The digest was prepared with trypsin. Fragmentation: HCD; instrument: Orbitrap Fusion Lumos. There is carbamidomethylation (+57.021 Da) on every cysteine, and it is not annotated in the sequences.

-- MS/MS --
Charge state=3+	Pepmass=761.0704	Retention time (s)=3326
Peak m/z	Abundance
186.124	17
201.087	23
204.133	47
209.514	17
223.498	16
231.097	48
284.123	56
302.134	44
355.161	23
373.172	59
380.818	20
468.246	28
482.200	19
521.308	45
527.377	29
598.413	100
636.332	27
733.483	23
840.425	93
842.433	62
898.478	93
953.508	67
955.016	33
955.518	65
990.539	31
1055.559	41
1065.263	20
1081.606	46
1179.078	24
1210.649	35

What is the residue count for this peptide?
21 residues long.

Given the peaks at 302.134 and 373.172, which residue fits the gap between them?
The spacing of 71.038 matches alanine (A), whose residue mass is 71.037.

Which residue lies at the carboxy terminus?
K, that is, lysine.

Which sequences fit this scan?
ATEAILETELEKLGFDFGLGK (high, 98%)

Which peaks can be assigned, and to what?
204.13 is y2 | 521.31 is y5 | 636.33 is y6 | 840.43 is y8 | 953.51 is y9 | 1081.61 is y10 | 1210.65 is y11 | 898.48 is y16^2 | 955.02 is y17^2 | 990.54 is y18^2 | 302.13 is b3 | 373.17 is b4 | 186.12 is y2-H2O | 284.12 is b3-H2O | 355.16 is b4-H2O | 468.25 is b5-H2O | 201.09 is int(EA) | 231.10 is int(TE) | 955.52 is y17^2+i

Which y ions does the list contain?
y2, y5, y6, y8, y9, y10, y11, y16, y17 and y18.

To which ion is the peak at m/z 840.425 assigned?
The ion y8 accounts for m/z 840.425: the last 8 residues (GFDFGLGK), charge 1+.

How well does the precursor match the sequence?
Against the calculated m/z of 761.0703, the error is +0.2 ppm.

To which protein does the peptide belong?
Xaa-Pro aminopeptidase (CTHT_0040650, G0SA15, Chaetomium thermophilum), residues 369 to 389.